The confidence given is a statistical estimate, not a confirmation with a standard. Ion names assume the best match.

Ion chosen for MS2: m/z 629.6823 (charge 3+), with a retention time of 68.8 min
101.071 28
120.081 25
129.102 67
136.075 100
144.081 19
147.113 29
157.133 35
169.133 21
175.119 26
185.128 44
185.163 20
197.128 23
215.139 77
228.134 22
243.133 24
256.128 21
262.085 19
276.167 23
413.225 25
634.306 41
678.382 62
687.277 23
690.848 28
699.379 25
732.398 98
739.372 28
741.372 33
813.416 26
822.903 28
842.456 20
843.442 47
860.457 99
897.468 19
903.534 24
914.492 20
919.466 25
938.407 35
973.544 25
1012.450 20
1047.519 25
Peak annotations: y1 at 175.119, y2 at 276.167, y6 at 732.398, y7 at 860.457, y8 at 973.544, b2 at 185.128, b10 at 914.492, b10-NH3 at 897.468, a2 at 157.133, imm Q at 101.071
Candidates:
#1 LAANTLTSAAIQTNQITR - strong, 90%
Mods: none
Error: +1.6 ppm
Matched intensity: 30%
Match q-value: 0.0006

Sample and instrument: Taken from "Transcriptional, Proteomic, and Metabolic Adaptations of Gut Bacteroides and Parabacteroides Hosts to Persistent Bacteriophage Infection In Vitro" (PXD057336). Proteins were subjected to digestion with trypsin. Setup: Orbitrap Exploris 480, HCD.